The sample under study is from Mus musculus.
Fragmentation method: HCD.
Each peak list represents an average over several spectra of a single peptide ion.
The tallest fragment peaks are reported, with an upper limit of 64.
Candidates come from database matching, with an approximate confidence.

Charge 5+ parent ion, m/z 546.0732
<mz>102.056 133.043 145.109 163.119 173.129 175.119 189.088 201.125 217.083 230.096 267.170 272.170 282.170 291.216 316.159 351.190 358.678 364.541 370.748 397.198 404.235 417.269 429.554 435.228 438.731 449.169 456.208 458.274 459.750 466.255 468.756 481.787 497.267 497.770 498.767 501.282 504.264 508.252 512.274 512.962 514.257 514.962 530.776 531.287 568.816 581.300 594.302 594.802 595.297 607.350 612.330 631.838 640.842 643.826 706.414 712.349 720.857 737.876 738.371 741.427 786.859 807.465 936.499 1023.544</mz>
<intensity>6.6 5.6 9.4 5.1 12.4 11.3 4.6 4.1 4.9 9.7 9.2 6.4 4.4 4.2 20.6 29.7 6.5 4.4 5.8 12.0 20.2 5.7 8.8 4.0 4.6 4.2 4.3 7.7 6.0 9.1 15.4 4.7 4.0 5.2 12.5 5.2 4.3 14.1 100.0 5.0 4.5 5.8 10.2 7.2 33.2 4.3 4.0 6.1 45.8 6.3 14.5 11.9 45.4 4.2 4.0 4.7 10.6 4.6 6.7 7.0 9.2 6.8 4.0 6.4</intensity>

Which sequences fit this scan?
(itraq4)-HS(ph)PIK(itraq4)EEPC(cam)GSISETVC(cam)K(itraq4)R [secure]

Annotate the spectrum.
175.119	y1
607.350	y3
706.414	y4
807.465	y5
404.235	y5²⁺
936.499	y6
468.756	y6²⁺
1023.544	y7
512.274	y7²⁺
568.816	y8²⁺
612.330	y9²⁺
640.842	y10²⁺
720.857	y11²⁺
282.170	b1
449.169	b2
466.255	b5²⁺
530.776	b6²⁺
595.297	b7²⁺
397.198	b7³⁺
643.826	b8²⁺
429.554	b8³⁺
459.750	y6-H2O²⁺
631.838	y10-H2O²⁺
712.349	y11-NH3²⁺
351.190	b2-H3PO4
417.269	b5-H3PO4²⁺
481.787	b6-H3PO4²⁺
786.859	b11-H2O²⁺
173.129	internal SI-CO
189.088	internal SE-CO
201.125	internal SI
217.083	internal SE
531.287	internal K(itraq4)EE
741.427	internal PIK(itraq4)EE
102.056	imm(E)
133.043	imm(C(cam))
145.109	cleaved tag

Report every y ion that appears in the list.
y1, y3, y4, y5, y6, y7, y8, y9, y10 and y11.

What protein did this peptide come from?
Male-specific lethal 1 homolog (Msl1, Q6PDM1), residues 363 to 381.

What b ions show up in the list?
b1, b2, b5, b6, b7 and b8.

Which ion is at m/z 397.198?
The ion b7³⁺ gives the peak at m/z 397.198; it corresponds to the first 7 residues (HSPIKEE), charge 3+.